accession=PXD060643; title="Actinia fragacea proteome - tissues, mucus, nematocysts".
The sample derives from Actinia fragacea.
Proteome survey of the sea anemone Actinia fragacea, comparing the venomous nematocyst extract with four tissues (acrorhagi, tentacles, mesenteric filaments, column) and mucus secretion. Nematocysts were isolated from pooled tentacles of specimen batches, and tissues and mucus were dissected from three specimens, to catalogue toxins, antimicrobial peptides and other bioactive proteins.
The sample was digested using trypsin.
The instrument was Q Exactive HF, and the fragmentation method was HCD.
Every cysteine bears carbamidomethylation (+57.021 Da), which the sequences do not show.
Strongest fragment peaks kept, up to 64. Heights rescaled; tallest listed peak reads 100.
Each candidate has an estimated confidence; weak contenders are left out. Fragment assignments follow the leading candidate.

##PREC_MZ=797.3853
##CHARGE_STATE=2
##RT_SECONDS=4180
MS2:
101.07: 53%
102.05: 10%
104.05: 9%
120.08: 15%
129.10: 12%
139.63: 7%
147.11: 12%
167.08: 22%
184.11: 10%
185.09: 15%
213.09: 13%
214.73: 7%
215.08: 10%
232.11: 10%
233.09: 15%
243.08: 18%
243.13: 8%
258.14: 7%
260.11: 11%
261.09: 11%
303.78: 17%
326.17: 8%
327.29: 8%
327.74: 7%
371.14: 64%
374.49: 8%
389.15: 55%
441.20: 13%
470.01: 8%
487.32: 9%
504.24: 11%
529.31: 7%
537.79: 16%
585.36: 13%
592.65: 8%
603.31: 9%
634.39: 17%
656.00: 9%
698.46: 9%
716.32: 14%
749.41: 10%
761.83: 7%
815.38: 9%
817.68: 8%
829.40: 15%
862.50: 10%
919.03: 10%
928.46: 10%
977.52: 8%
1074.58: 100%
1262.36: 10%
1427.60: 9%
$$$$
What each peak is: 1074.58 is y9, 371.14 is b3-H2O, 389.15 is b3, 101.07 is imm. Q, 243.08 is b2-H2O, 634.39 is y5, 537.79 is y9^2, 233.09 is a2, 185.09 is int. PD-CO, 120.08 is imm. F, 716.32 is int. PDIDFQ, 213.09 is int. PD, 441.20 is int. PDID, 147.11 is y1, 129.10 is y1-H2O, 260.11 is int. MQ, 261.09 is b2, 504.24 is int. IDFQ, 102.05 is a1, 232.11 is int. MQ-CO, 862.50 is y7, 749.41 is y6, 603.31 is y10^2, 487.32 is y4, 104.05 is imm. M, 326.17 is int. PDI, 977.52 is y8
ID: EMQMPDIDFQLVK
Confidence: near certain
Formula: C70H112N16O22S2 | Calculated monoisotopic mass: 1592.7579 Da | Mass error: -1.1 ppm | Intensity explained: 70% | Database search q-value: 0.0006 | Protein match: Golgi apparatus protein 1-like isoform X1 (LOC116292546, A0A6P8HIS0) | Residues: 844-856 | Neutral mass: 1592.756 Da